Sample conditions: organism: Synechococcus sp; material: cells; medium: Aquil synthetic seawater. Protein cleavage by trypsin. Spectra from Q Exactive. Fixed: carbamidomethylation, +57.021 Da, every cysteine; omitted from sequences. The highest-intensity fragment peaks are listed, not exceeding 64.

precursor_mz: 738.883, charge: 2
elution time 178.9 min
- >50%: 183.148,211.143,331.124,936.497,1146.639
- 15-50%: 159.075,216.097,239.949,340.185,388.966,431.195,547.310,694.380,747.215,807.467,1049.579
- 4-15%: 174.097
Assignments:
159.075: b2
183.148: int PL-CO
211.143: int PL
216.097: b3
331.124: b4
340.185: int PLE
547.310: y5
694.380: y6
807.467: y7
936.497: y8
1049.579: y9
1146.639: y10
Peptide call: TGGDPLELFETAVK
ID confidence: likely, 65%
Alternatives: TGGDPIELFETAVK [unlikely, 35%]
Mass alone cannot separate the I and L versions.
Measured neutral mass: 1475.751 Da